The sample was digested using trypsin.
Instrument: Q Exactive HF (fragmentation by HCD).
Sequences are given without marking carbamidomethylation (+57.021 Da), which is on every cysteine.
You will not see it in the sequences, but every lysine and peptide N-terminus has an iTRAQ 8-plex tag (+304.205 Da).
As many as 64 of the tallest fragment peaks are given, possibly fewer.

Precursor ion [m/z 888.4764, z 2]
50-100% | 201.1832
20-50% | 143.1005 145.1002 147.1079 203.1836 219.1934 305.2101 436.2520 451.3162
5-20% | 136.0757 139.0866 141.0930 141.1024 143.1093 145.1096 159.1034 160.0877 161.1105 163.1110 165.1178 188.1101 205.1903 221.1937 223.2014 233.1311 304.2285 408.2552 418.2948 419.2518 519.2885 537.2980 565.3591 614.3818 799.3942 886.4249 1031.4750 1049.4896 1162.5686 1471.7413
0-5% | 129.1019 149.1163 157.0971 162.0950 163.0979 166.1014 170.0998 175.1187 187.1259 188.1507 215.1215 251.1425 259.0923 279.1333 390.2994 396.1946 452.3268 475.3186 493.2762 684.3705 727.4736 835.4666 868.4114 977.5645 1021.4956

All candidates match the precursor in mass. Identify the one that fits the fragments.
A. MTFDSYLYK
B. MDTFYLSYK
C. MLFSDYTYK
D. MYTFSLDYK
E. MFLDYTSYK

Result: A, MTFDSYLYK. The matched b and y ions number 11 for A, 6 for B, 4 for C, 4 for D and 4 for E.

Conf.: 99%
Ions assigned: immonium Y = 136.0757, intact tag = 305.2101, a1 = 408.2552, b1 = 436.2520, y1 = 451.3162, b2-H2O = 519.2885, b2 = 537.2980, y2 = 614.3818, b3 = 684.3705, y3 = 727.4736, b4 = 799.3942, b5-H2O = 868.4114, b5 = 886.4249, y5 = 977.5645, a6 = 1021.4956, b6-H2O = 1031.4750, b6 = 1049.4896, b7 = 1162.5686